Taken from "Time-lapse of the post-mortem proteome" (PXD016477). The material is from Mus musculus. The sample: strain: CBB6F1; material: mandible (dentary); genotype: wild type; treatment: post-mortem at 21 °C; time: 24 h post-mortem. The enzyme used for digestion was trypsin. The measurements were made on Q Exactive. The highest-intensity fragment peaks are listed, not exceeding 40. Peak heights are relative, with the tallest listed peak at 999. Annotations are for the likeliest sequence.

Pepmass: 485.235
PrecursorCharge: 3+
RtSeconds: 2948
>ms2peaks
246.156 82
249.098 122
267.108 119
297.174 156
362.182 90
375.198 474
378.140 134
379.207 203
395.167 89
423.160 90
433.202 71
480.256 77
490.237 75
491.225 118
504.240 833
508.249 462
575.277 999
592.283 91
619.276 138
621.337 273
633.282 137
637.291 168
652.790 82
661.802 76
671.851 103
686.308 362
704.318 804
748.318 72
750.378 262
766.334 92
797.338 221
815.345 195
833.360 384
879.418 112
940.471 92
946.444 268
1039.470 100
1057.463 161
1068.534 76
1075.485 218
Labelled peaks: 246.156 [y2]; 249.098 [internal HE-H2O]; 267.108 [internal HE]; 362.182 [b3-NH3]; 375.198 [y3]; 379.207 [b3]; 395.167 [internal QHE]; 480.256 [a4]; 490.237 [b4-H2O]; 491.225 [b4-NH3]; 504.240 [y4]; 508.249 [b4]; 575.277 [y5]; 621.337 [b5]; 661.802 [y11-H2O++]; 686.308 [y6-H2O]; 704.318 [y6]; 750.378 [b6]; 815.345 [y7-H2O]; 833.360 [y7]; 879.418 [b7]; 946.444 [y8]; 1075.485 [y9]
Call: IQHELEEAEERA - 0.50; or LQHELEEAEERA - 0.50
I/L variants: identical fragment masses.
Observed mass: 1452.683 Da